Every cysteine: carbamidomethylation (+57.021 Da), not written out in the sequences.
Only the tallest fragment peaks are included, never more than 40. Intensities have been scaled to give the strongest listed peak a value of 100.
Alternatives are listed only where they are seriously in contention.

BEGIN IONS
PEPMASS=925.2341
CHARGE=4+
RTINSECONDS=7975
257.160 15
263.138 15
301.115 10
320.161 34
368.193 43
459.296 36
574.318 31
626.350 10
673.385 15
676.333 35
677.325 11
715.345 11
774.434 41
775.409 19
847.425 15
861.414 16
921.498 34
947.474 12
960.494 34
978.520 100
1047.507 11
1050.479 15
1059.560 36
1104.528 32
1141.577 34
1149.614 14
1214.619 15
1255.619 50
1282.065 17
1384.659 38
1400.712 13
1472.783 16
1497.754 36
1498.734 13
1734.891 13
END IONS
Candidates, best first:
- YVGLDGAVIGIDKFGASAPAAQVIENYGFTVDNVVK	very likely, 90%
Mass error: +0.9 ppm; Backbone bonds with an ion: 15 of 35; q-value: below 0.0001; Protein: Transketolase (tkt, Q8DW01); Species: Streptococcus mutans
Annotated peaks: {"y4": 459.296, "y5": 574.318, "y6": 673.385, "y7": 774.434, "y8": 921.498, "y9": 978.520, "y10": 1141.577, "y11": 1255.619, "y12": 1384.659, "y13": 1497.754, "b2": 263.138, "b3": 320.161, "b7": 676.333, "b8": 775.409, "b18": 1734.891, "internal PAAQ": 368.193}

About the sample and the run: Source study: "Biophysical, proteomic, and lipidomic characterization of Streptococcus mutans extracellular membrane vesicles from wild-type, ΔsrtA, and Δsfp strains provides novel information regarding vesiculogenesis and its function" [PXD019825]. Material from Streptococcus mutans serotype C was analysed. Proteolytic enzyme: trypsin. Mass spectrometer used: Q Exactive HF.